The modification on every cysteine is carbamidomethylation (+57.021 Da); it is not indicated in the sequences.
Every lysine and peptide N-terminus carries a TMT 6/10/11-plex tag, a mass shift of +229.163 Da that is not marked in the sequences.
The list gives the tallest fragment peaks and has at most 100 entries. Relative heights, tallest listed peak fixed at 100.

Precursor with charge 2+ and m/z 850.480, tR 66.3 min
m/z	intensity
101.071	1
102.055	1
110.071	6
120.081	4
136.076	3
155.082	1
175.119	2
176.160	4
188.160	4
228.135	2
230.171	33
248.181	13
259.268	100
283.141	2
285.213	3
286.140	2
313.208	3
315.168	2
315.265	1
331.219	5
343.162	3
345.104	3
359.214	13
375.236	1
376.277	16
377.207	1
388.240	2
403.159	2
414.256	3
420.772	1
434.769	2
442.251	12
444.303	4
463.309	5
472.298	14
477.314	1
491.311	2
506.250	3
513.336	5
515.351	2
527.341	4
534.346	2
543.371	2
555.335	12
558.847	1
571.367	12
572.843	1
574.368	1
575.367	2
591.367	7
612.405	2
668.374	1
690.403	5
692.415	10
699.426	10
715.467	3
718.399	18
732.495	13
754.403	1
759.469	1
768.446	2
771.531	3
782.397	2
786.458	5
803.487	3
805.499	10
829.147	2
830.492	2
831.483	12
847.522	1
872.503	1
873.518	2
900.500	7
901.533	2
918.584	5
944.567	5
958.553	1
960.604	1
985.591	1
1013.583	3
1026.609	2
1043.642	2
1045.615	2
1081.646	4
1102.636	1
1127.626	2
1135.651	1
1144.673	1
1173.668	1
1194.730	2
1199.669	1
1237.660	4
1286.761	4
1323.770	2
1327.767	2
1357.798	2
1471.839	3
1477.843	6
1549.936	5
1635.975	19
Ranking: {"M(ox)ELYIITGASK": "high"}
Modifications: oxidation on M1
Molecular formula: C71[13C]8H132N14[15N]2O22S
Monoisotopic mass: 1698.9632 Da
Explained intensity: 32%
Bond coverage: 10 of 10
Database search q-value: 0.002
Source protein: Benzil reductase ((S)-benzoin forming) (yueD, O32099)
Position in protein: 1-11
Peak identities: 230.171 [tag ion]; 718.399 [b4-CH4SO]; 376.277 [y1]; 555.335 [b3-CH4SO]; 831.483 [b5-CH4SO]; 442.251 [b2-CH4SO]; 692.415 [y5]; 805.499 [y6]; 591.367 [y4]; 918.584 [y7]; 463.309 [y2]; 944.567 [b6-CH4SO]; 1081.646 [y8]; 136.076 [imm(Y)]; 506.250 [b2]; 782.397 [b4]; 534.346 [y3]; 1045.615 [b7-CH4SO]; 1194.730 [y9]; 1323.770 [y10]; 377.207 [b1]; 754.403 [a4]; 1173.668 [b9-CH4SO]; 102.055 [imm(E)]; 1102.636 [b8-CH4SO]

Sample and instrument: Biological source: Bacillus subtilis PY79. Recorded for this sample: strain: PY79; material: mature spores; extract: high pH reversed-phase peptide fraction; fraction: 5. Digestion enzyme: trypsin. MS used: Orbitrap Fusion.